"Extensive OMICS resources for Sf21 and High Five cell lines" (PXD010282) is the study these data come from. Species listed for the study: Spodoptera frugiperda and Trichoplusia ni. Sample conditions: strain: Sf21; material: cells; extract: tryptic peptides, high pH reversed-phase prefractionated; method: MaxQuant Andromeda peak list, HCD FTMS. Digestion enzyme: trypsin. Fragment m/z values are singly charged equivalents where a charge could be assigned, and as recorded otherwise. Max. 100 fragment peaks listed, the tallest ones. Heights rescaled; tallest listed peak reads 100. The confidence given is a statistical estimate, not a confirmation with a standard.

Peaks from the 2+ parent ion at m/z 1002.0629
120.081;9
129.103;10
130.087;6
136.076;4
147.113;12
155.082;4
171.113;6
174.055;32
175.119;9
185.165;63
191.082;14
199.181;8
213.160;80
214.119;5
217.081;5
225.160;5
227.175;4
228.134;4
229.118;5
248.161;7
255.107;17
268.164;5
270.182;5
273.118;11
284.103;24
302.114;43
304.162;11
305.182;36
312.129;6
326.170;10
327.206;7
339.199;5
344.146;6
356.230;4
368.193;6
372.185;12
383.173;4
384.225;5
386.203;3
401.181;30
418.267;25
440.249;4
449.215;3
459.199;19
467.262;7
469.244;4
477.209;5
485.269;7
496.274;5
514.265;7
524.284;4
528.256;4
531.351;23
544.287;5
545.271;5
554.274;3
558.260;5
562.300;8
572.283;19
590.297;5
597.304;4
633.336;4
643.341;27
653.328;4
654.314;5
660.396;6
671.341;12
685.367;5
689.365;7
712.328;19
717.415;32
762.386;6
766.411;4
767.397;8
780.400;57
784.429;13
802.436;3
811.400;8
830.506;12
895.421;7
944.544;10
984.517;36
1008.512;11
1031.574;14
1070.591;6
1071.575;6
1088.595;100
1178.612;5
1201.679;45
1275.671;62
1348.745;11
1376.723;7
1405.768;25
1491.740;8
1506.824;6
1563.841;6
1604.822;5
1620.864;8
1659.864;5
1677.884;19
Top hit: VLIGGGTGFIGSNLGELLGTK - 99%
Modifications: none | Mass error: +0.7 ppm | Residues the ladder does not order: V1-L2
Peak labels:
| m/z | ion |
|---|---|
| 1088.60 | y11 |
| 213.16 | b2 |
| 185.17 | a2 |
| 1201.68 | y12 |
| 305.18 | y3 |
| 717.42 | y7 |
| 1405.77 | y14 |
| 418.27 | y4 |
| 531.35 | y5 |
| 1677.88 | y18 |
| 1031.57 | y10 |
| 784.43 | b9-H2O |
| 372.19 | int IGSN |
| 147.11 | y1 |
| 830.51 | y8 |
| 1348.75 | y13 |
| 273.12 | int GGGT |
| 944.54 | y9 |
| 129.10 | y1-H2O |
| 120.08 | immonium F |
| 1620.86 | y17 |
| 199.18 | int LI-CO |
| 248.16 | y2 |
| 1070.59 | y11-H2O |
| 660.40 | y6 |
| 171.11 | int IG |
| 1071.58 | y11-NH3 |
| 1563.84 | y16 |
| 1506.82 | y15 |
| 130.09 | y1-NH3 |
| 1659.86 | y18-H2O |
| 227.18 | int LI |
| 228.13 | int NL |